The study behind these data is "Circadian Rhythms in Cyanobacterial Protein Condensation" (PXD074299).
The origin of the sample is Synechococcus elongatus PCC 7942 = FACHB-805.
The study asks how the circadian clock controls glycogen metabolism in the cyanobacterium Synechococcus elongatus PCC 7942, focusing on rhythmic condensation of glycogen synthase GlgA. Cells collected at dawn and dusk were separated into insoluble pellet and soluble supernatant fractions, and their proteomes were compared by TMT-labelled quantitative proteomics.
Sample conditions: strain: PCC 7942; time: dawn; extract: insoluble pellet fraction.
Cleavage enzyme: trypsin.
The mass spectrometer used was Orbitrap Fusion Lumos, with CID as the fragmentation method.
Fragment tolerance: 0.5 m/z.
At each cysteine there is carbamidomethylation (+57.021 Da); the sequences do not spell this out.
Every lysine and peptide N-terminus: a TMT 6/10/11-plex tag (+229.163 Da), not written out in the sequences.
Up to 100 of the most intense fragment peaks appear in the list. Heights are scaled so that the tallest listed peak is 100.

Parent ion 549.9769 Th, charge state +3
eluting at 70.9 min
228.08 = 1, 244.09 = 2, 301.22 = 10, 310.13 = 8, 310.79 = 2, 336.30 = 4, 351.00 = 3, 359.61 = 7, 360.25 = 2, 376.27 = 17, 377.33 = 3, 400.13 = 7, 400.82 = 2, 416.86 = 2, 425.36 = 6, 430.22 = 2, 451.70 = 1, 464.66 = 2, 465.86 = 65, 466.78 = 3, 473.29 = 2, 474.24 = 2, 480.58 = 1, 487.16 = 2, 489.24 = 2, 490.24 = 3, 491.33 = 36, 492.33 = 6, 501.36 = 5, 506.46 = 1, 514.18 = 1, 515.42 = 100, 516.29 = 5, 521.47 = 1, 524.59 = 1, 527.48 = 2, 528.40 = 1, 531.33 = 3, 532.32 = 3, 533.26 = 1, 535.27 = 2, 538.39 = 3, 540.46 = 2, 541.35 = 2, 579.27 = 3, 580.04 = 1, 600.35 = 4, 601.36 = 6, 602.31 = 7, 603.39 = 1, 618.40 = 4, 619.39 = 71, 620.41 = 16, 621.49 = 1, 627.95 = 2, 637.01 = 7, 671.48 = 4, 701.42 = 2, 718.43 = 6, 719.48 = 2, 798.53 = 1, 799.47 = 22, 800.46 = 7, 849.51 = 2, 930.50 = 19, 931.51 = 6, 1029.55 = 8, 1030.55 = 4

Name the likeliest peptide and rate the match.
* QELAQMVQDK [0.99]

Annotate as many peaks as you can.
376.27 [y1]; 491.33 [y2]; 619.39 [y3]; 718.43 [y4]; 849.51 [y5]; 425.36 [y5 2+]; 489.24 [y6 2+]; 600.35 [b3]; 671.48 [b4]; 799.47 [b5]; 930.50 [b6]; 465.86 [b6 2+]; 1029.55 [b7]; 515.42 [b7 2+]; 579.27 [b8 2+]; 473.29 [y2-H2O]; 601.36 [y3-H2O]; 602.31 [y3-NH3]; 701.42 [y4-NH3]; 377.33 [y1 M+1]; 492.33 [y2 M+1]; 603.39 [y3-NH3 M+1]; 620.41 [y3 M+1]; 719.48 [y4 M+1]; 800.46 [b5 M+1]; 931.51 [b6 M+1]

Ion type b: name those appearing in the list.
b3, b4, b5, b6, b7 and b8.

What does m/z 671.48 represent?
The peak at m/z 671.48 belongs to b4, i.e. the first 4 residues (QELA), charge 1+.

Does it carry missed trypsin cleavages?
No, none.